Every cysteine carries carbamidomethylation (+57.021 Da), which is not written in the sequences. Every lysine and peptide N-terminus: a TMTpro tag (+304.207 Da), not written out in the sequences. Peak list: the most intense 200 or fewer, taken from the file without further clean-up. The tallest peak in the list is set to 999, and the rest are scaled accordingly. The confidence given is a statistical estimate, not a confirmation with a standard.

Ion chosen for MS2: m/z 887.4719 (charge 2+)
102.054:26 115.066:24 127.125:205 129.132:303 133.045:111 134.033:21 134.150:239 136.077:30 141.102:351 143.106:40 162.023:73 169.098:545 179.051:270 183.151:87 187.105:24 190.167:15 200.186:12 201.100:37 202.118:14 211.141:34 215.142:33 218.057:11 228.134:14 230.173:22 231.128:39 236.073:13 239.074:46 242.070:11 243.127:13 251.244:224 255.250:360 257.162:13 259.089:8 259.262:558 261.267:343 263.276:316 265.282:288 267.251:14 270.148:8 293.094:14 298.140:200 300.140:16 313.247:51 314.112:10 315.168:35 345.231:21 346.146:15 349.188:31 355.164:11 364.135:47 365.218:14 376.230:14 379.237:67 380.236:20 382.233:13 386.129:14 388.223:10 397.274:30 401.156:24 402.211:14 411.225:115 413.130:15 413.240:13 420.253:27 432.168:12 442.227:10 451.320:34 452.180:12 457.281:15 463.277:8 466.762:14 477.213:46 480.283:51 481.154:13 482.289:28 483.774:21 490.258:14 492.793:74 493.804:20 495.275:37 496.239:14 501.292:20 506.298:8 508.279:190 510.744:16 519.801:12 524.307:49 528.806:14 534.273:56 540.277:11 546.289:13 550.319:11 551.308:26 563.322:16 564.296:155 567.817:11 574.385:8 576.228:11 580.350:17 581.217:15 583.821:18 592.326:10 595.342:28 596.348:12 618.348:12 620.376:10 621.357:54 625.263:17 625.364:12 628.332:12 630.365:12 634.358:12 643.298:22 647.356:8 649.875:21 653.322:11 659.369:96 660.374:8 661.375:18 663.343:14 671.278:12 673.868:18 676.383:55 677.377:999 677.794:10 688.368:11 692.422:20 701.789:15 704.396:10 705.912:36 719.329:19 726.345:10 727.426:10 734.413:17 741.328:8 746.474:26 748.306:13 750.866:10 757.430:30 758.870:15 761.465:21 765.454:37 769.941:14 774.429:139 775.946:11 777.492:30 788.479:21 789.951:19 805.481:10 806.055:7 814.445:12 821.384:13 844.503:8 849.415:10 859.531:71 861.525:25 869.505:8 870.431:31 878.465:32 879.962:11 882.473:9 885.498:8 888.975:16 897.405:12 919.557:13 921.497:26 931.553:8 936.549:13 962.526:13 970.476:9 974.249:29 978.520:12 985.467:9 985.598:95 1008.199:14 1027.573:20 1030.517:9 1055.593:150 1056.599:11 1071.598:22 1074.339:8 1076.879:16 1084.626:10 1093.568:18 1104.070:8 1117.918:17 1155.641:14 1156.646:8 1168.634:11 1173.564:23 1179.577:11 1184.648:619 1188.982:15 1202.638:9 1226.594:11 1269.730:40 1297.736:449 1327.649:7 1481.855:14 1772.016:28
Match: DGSIPLPAEILAGGC (almost certain, 99%)
Chemical formula: C71[13C]7H129N17[15N]2O25S
Error: -0.6 ppm
Bonds covered: 10 of 14
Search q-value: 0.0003
Neutral mass: 1772.929 Da
Termini: one end was not made by the enzyme
Order taken from the database: D1-S3, L6-A8
Fragment assignments: 677.377 b4 | 1184.648 b9 | 1297.736 b10 | 129.132 reporter ion | 179.051 y1 | 134.150 reporter ion | 127.125 reporter ion | 298.140 int(PAE) | 508.279 int(PLPAE) | 564.296 b3 | 1055.593 b8 | 774.429 b5 | 411.225 int(LPAE) | 659.369 b4-H2O | 379.237 int(PLPA) | 621.357 int(PLPAEI) | 524.307 int(PAEIL) | 364.135 y4 | 477.213 y5 | 1269.730 a10 | 878.465 precursor-H2O(2+) | 595.342 int(PAEILA) | 102.054 immonium E | 719.329 y7 | 293.094 y3 | 1481.855 b12 | 236.073 y2 | 546.289 b3-H2O | 596.348 int(PAEILA) isotope | 1056.599 b8 isotope | 869.505 b6-H2O | 660.374 b4-H2O isotope | 1156.646 a9

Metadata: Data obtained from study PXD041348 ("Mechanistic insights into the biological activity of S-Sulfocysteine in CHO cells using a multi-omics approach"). Organism of origin: Cricetulus griseus. The sample: run type: fraction series; strain: CHO-K1 GS; material: cells; extract: tryptic peptides, high pH reversed-phase fraction; fraction: fraction 2. Digestion: trypsin. Instrument | timsTOF Pro.